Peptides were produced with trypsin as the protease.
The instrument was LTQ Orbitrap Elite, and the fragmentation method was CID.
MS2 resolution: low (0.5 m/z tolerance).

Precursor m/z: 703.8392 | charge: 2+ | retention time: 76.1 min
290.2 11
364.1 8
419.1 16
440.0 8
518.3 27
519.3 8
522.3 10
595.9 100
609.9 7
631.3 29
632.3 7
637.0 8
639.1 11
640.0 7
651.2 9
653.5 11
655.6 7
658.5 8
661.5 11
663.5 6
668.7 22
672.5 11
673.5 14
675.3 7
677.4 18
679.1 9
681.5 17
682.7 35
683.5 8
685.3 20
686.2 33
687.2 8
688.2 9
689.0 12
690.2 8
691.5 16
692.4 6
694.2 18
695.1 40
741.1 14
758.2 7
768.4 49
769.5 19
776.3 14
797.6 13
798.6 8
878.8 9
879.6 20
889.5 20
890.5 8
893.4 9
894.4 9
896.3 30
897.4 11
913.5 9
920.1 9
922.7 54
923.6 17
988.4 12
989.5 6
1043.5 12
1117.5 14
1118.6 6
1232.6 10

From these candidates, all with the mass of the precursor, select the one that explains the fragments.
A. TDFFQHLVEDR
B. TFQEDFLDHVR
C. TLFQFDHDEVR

Best fit: A

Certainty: 99%
Peak assignments:
  290.2 y2+
  419.1 y3+
  518.3 y4+
  631.3 y5+
  768.4 y6+
  896.3 y7+
  1043.5 y8+
  522.3 y8++
  595.9 y9++
  653.5 y10++
  364.1 b3+
  776.3 b6+
  889.5 b7+
  988.4 b8+
  1117.5 b9+
  1232.6 b10+
  695.1 precursor-H2O++
  519.3 y4+ iso1
  632.3 y5+ iso1
  769.5 y6+ iso1
  890.5 b7+ iso1
  897.4 y7+ iso1
  989.5 b8+ iso1
  1118.6 b9+ iso1